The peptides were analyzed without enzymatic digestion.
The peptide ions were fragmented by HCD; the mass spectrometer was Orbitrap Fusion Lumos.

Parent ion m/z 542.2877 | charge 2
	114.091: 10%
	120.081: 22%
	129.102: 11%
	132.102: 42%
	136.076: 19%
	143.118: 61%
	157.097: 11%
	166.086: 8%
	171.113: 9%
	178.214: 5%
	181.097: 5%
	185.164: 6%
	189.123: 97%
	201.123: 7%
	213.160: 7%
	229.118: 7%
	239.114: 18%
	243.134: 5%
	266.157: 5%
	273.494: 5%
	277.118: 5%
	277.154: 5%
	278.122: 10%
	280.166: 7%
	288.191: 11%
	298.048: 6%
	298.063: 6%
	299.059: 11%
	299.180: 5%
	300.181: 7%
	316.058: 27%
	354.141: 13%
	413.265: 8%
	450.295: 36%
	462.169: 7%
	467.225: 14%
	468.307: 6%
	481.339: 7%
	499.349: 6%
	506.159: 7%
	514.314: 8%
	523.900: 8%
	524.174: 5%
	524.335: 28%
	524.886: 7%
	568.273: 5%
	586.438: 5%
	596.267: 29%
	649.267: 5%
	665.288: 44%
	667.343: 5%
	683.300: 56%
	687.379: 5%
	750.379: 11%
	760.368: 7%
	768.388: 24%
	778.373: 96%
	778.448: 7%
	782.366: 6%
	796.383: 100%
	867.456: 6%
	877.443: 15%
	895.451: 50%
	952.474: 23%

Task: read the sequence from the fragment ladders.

The neutral mass of the precursor (m/z 542.2877, 2+) is 1082.561 Da.

The y-ion series, read from the C-terminus, with a start of 19.018 (water plus a proton):
y1 132.102: +113.084 = L/I
y2 189.123: +57.021 = G
y3 288.191: +99.068 = V
Going from the last y ion to the whole peptide (MH+): 795.38 = an open gap

b series (read from the N-terminus; start 1.007, a proton):
b2 239.114: +238.107 = a gap that may be H + T (this step gives no order)
b3 354.141: +115.027 = D
b4 467.225: +113.084 = L/I
b5 596.267: +129.042 = E
b6 683.300: +87.033 = S
b7 796.383: +113.083 = L/I
b8 895.451: +99.068 = V
b9 952.474: +57.023 = G
Difference between MH+ less water and the last b ion: 113.08 = L/I

Sequence with mass gaps: <gap 238.107>DLESLVGL. Mass does not tell L from I, so L stands for either.

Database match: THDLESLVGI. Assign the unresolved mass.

Gap 238.107 -> TH (238.107)
The peptide's calculated mass is 1082.561 Da.

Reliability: 0.99
Peak identities: 114.091 = y1-H2O | 129.102 = int. VG-CO | 132.102 = y1 | 157.097 = int. VG | 171.113 = y2-H2O | 185.164 = int. LV-CO | 189.123 = y2 | 201.123 = int. SL | 213.160 = int. LV | 229.118 = int. DL | 239.114 = b2 | 243.134 = int. LE | 288.191 = y3 | 354.141 = b3 | 467.225 = b4 | 568.273 = a5 | 596.267 = b5 | 665.288 = b6-H2O | 683.300 = b6 | 768.388 = a7 | 778.373 = b7-H2O | 796.383 = b7 | 867.456 = a8 | 877.443 = b8-H2O | 895.451 = b8 | 952.474 = b9